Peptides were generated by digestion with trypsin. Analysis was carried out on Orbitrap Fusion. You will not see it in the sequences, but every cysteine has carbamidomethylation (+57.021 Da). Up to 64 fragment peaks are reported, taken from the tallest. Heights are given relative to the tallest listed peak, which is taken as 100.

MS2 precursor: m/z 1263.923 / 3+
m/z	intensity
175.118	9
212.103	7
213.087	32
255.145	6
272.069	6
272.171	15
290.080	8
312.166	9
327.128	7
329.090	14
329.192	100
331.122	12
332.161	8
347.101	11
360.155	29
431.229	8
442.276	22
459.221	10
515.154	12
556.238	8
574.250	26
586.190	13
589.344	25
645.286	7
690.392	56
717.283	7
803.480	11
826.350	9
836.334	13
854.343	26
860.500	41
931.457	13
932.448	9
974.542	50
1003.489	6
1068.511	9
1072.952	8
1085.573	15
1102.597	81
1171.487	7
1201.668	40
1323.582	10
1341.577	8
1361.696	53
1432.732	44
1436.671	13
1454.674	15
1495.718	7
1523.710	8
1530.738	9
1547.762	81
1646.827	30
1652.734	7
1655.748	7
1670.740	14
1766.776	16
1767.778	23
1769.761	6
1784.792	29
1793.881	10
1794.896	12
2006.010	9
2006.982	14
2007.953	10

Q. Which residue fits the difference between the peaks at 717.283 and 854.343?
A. The residue mass of histidine (H) is 137.059, which matches the gap of 137.060.

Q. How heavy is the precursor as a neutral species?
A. 3788.747 Da = 3 × (m/z − 1.00728).

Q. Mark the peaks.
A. 175.118: y1, 272.171: y2, 329.192: y3, 442.276: y4, 589.344: y5, 690.392: y6, 803.480: y7, 860.500: y8, 974.542: y9, 1102.597: y10, 1201.668: y11, 1361.696: y12, 1432.732: y13, 1547.762: y14, 1646.827: y15, 1793.881: y16, 1003.489: y18 2+, 290.080: b2, 347.101: b3, 717.283: b7, 854.343: b8, 1171.487: b11, 1341.577: b13, 1454.674: b14, 1670.740: b16, 1784.792: b17, 255.145: y2-NH3, 312.166: y3-NH3, 1085.573: y10-NH3, 1530.738: y14-NH3, 272.069: b2-H2O, 329.090: b3-H2O, 515.154: b5-H2O, 586.190: b6-H2O, 836.334: b8-H2O, 1323.582: b13-H2O, 1436.671: b14-H2O, 1652.734: b16-H2O, 1766.776: b17-H2O, 1767.778: b17-NH3, 826.350: a8, 212.103: int(NP), 213.087: int(PD), 327.128: int(NPD), 331.122: int(SEN), 360.155: int(PDF), 459.221: int(PDFV), 574.250: int(PDFVD), 645.286: int(PDFVDA), 1794.896: y16 13C

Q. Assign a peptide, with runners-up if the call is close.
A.
1. ECGADAIHPGYGLLSENPDFVDACVQNGITFIGPR (99%)